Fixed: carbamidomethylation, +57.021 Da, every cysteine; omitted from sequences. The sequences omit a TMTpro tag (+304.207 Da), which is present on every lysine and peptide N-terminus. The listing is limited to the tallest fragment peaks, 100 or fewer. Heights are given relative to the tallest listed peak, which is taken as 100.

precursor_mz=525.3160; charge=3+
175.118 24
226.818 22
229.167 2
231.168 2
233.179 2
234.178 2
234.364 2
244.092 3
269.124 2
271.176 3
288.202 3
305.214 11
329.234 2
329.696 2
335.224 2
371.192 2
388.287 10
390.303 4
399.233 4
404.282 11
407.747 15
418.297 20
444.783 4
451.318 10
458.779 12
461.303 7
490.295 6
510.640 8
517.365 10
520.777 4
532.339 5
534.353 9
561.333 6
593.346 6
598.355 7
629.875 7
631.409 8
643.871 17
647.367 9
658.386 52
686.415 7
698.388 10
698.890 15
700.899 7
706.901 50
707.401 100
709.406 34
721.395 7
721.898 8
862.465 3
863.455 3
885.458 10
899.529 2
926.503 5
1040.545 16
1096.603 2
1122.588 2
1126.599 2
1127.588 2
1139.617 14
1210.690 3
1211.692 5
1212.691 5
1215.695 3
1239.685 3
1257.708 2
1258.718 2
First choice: LVNERPATTLR (confidence 99%)
PTMs: only the fixed ones | Elemental formula: C62[13C]7H121N19[15N]2O20 | Monoisotopic mass: 1572.9272 Da | Precursor mass error: -0.7 ppm | Intensity explained: 37% | Cleavages seen: 10 of 10 | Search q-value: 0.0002 | Order not shown by the fragments: none
Labelled peaks: [(175.118, "y1"), (271.176, "y2-NH3"), (288.202, "y2"), (305.214, "intact tag"), (329.696, "y6++"), (371.192, "int PATT"), (390.303, "a1"), (399.233, "y7-NH3++"), (407.747, "y7++"), (418.297, "b1"), (458.779, "b5++"), (490.295, "y4"), (517.365, "b2"), (520.777, "y9-NH3++"), (561.333, "y5"), (593.346, "b8++"), (631.409, "b3"), (643.871, "b9++"), (658.386, "y6"), (899.529, "b5-NH3"), (926.503, "y8-NH3"), (1040.545, "y9-NH3"), (1139.617, "y10-NH3")]

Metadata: Proteolysis: trypsin. The peptides were measured on Orbitrap Fusion Lumos.